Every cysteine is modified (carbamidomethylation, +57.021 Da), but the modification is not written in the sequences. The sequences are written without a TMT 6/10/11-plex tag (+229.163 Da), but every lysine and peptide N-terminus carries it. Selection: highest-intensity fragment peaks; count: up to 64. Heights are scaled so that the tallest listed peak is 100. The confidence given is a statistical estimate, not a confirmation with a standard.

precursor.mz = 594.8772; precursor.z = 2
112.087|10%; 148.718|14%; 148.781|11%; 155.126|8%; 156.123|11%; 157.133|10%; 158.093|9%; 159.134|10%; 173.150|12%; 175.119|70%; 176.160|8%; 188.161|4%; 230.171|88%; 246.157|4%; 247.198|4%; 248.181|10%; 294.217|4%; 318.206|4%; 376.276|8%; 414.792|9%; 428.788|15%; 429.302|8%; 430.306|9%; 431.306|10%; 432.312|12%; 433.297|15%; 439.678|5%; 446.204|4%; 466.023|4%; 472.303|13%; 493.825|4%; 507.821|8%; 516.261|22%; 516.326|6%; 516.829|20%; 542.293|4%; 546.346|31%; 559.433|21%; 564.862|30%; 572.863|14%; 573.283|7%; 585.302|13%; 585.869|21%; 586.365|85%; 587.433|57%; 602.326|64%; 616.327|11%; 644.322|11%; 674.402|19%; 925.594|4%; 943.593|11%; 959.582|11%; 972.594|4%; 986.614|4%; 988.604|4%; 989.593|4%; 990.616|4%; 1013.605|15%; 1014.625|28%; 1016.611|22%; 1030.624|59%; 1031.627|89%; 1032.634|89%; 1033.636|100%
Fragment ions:
ion	m/z
y1 +R	175.119
y2 +A	246.157
y6	602.326
b1 +K	587.433
b4++ +PAT	428.788
b5 +S	943.593
b5++	472.303
b6 +A	1014.625
b6++	507.821
y1-NH3	158.093
y6-NH3	585.302
b5-H2O	925.594
a1	559.433
prec-H2O++	585.869
prec-NH3++	586.365
Imm-R-NH3	112.087
intact tag	230.171
Proposed peptides:
- KPATSAR	probable, 95%
Modified residues: only the fixed ones; Theoretical neutral mass: 1187.7392 Da; Share of listed intensity explained: 40%; Bonds covered: 4 of 6; From protein: Heterochromatin protein 1-binding protein 3 (HP1BP3, Q5SSJ5); Position in protein: 526-532; Species: Homo sapiens

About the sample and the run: Origin (species): Homo sapiens. The sample: run type: fraction series; material: synovial tissue; mixed groups: rheumatoid arthritis pools and osteoarthritis pools; extract: high pH reversed-phase peptide fraction. Proteolysis: trypsin. Recorded with HCD fragmentation (instrument: Q Exactive).